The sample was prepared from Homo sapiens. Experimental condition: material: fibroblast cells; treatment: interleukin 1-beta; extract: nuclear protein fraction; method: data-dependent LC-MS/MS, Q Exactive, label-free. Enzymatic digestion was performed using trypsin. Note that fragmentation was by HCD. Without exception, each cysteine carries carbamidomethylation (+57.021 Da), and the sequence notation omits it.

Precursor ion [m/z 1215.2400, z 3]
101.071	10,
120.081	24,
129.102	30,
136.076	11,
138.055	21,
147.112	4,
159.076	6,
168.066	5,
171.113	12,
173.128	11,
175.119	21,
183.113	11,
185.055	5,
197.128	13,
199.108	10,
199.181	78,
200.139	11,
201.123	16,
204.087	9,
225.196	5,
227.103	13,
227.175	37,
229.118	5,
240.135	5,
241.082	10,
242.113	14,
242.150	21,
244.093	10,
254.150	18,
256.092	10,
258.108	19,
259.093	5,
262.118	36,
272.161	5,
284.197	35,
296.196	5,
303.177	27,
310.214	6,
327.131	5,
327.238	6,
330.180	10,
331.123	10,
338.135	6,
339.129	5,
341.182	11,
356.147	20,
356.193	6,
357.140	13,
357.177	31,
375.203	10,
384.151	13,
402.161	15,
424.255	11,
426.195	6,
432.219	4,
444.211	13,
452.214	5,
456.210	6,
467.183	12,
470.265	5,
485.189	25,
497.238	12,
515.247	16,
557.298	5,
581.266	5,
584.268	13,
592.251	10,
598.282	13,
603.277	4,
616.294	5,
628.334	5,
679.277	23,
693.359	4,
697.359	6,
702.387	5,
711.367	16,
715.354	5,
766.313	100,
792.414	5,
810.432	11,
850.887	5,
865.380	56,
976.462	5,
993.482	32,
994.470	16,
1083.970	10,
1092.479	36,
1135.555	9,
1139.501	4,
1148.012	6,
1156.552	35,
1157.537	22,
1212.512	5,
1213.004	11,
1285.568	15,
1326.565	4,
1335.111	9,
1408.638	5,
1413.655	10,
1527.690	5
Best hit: LLGADSATVFNIQEPEEETANQEYKVSSCEQR with an M+1 precursor
Match confidence: 85%
Could also be: none of these, 15%
Modified residues: only the fixed ones
Elemental formula: C153H240N42O59S
Theoretical neutral mass: 3641.6791 Da
Taxon: Homo sapiens
Precursor neutral mass: 3642.698 Da (M+1 peak)
Residues whose order the peaks leave open: A4-D5, T8-E14, P15-A20
Identified fragments: Q immonium 101.07; F immonium 120.08; Y immonium 136.08; int. SA 159.08; int. LG 171.11; int. TV-CO 173.13; y1 175.12; int. TV-H2O 183.11; int. EP-CO 199.11; a2 199.18; int. TV 201.12; int. EP 227.10; b2 227.18; int. EE-H2O 241.08; int. IQ 242.15; int. GAD 244.09; int. ATV-H2O 254.15; int. QE 258.11; int. EE 259.09; int. FN 262.12; int. ATV 272.16; b3 284.20; y2 303.18; int. GADS 331.12; int. EPE-H2O 338.14; int. EPE 356.15; int. NIQ 356.19; int. LGAD 357.18; int. FNI 375.20; y3 432.22; b5 470.27; int. EPEE 485.19; y8 2+ 497.24; b6 557.30; y4 592.25; b7 628.33; y5 679.28; b8-H2O 711.37; y6 766.31; b9-H2O 810.43; y7 865.38; y8-NH3 976.46; y8 993.48; y18-NH3 2+ 1083.97; y18 2+ 1092.48; y9-NH3 1139.50; y19-H2O 2+ 1148.01; y9 1156.55; y20-NH3 2+ 1212.51; y20-NH3 2+ iso1 1213.00; y10 1285.57; y11 1413.66; y12 1527.69